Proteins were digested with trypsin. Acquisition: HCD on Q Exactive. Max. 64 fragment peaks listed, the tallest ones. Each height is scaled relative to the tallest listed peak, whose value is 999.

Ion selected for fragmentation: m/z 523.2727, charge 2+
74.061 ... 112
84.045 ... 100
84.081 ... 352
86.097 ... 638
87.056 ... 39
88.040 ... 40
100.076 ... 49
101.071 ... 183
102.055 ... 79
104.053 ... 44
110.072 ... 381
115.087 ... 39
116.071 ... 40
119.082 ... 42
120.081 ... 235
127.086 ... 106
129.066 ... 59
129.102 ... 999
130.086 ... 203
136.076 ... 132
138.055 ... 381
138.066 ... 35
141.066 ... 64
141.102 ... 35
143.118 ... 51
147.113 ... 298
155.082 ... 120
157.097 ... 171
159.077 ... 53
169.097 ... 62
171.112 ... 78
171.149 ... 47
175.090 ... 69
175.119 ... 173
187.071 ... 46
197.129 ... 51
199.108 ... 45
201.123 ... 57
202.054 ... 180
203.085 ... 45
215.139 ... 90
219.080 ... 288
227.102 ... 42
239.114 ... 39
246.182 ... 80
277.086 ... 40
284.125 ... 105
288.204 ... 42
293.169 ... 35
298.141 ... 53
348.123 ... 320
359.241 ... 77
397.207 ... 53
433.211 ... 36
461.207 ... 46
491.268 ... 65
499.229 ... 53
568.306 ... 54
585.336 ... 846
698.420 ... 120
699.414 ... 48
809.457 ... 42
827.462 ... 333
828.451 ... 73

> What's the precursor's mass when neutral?
1044.531 Da; that is (m/z − 1.00728) times 2.

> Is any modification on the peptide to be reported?
Yes, list oxidation on M2.

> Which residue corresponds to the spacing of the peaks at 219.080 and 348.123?
The peaks are 129.043 apart, matching glutamate (E) with residue mass 129.043.

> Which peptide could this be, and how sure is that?
AM[Oxidation]EIPEAIR, probability 0.99

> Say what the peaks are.
175.119 is y1 | 288.204 is y2 | 359.241 is y3 | 585.336 is y5 | 293.169 is y5^2 | 698.420 is y6 | 827.462 is y7 | 219.080 is b2 | 348.123 is b3 | 461.207 is b4 | 568.306 is y5-NH3 | 809.457 is y7-H2O | 155.082 is b2-CH4SO | 284.125 is b3-CH4SO | 397.207 is b4-CH4SO | 433.211 is a4 | 298.141 is internal-PEA | 84.045 is Imm-E-H2O | 86.097 is Imm-L/I | 102.055 is Imm-E | 104.053 is Imm-M